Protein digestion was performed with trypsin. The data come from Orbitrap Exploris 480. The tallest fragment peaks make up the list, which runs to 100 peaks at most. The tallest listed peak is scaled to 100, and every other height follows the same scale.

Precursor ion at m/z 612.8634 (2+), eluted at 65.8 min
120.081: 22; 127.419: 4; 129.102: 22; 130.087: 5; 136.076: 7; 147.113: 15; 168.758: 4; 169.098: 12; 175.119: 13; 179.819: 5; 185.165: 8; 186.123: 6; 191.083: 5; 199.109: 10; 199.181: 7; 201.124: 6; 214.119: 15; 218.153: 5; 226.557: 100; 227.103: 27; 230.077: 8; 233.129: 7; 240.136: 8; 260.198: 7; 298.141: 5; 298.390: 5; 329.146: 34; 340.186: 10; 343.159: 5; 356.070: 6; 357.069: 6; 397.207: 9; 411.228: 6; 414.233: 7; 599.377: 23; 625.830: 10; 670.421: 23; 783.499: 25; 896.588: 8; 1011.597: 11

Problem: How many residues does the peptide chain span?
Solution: The peptide has 11 residues.

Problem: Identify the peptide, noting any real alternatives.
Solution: VNDIIAPELIK
Reliability: 0.99
Lower-ranked matches: none

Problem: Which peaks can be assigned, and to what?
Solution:
- 129.102: y1-H2O
- 130.087: y1-NH3
- 147.113: y1
- 186.123: a2
- 214.119: b2
- 260.198: y2
- 298.141: int APE
- 329.146: b3
- 340.186: int PEL
- 411.228: int IAPE
- 599.377: y5
- 670.421: y6
- 783.499: y7
- 896.588: y8

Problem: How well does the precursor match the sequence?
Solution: Calculation gives m/z 612.8635, hence an error of -0.2 ppm.